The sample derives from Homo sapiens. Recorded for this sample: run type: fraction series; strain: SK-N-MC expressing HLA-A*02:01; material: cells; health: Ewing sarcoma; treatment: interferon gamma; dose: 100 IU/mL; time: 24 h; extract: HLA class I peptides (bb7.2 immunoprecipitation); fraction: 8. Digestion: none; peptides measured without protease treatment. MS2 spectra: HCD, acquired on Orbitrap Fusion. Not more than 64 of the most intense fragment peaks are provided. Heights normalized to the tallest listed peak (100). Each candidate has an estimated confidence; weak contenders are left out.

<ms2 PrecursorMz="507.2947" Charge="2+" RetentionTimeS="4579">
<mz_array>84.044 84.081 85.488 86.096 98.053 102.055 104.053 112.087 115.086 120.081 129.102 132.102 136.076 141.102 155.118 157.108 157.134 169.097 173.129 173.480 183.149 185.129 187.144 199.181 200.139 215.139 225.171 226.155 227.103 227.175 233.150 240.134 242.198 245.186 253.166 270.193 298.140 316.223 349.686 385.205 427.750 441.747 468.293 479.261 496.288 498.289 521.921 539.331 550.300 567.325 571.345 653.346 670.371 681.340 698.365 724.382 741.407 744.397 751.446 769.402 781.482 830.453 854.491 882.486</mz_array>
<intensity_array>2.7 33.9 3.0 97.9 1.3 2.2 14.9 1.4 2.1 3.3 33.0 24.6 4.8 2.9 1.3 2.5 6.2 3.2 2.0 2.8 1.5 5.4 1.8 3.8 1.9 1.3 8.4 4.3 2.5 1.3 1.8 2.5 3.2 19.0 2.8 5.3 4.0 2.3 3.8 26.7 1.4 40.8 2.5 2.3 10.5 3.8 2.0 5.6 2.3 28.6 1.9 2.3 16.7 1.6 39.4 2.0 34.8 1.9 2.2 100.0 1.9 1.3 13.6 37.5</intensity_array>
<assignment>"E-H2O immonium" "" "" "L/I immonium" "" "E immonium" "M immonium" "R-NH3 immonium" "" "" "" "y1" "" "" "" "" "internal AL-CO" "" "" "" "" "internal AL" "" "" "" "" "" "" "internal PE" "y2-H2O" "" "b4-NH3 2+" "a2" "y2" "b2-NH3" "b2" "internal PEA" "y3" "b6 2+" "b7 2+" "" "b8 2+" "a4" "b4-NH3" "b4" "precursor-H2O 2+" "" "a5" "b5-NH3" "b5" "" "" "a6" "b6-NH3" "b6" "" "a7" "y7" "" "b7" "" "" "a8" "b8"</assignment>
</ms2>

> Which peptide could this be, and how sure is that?
RIPEAMALI [99%]